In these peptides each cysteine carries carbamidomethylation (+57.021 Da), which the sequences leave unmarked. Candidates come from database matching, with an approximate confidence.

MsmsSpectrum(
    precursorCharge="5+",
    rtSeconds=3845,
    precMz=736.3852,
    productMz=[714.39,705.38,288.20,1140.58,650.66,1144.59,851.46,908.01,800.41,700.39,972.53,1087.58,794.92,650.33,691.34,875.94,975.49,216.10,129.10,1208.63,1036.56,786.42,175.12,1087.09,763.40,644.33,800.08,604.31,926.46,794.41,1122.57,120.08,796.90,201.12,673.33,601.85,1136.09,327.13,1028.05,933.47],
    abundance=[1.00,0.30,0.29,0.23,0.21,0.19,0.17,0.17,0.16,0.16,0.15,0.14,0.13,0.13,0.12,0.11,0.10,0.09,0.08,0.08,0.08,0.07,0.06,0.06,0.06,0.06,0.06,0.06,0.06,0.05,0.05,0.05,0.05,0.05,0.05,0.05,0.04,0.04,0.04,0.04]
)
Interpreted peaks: 175.12 is y1 +R, 601.85 is y10(2+), 794.92 is y13(2+) +QEE, 851.46 is y14(2+) +L, 908.01 is y15(2+) +L, 972.53 is y16(2+) +E, 1036.56 is y17(2+) +Q, 1087.09 is y18(2+) +T, 1144.59 is y19(2+) +D, 763.40 is y19(3+), 1208.63 is y20(2+) +Q, 604.31 is b6, 691.34 is b7 +S, 933.47 is b9 +LE, 1028.05 is y17-NH3(2+), 1136.09 is y19-NH3(2+), 673.33 is b7-H2O, 786.42 is b8-H2O, 120.08 is imm F, 1087.58 is y18(2+) 13C
Candidate peptides:
1. FAKDAASLESQLQDTQELLQEETRQKLNLSSR selected as M+1: 90%
Modified residues: none | Theoretical neutral mass: 3675.8704 Da | Cleavages seen: 13 of 31 | From protein: Myosin-10 (MYH10, P35580) | Location: 1306-1337 | Precursor neutral mass: 3676.890 Da (M+1 peak) | Residues the ladder does not order: F1-A6, L8-E9, S10-L12, Q20-E22, T23-S31

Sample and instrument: The sample comes from Homo sapiens. Experimental condition: clinical group: histologically normal; time: fetal; material: ovary; extract: basic reversed-phase peptide fractionation; method: basic reversed-phase fractionation, LTQ Orbitrap Elite; fraction: 17. Proteins were subjected to digestion with trypsin. MS/MS fragmentation: HCD.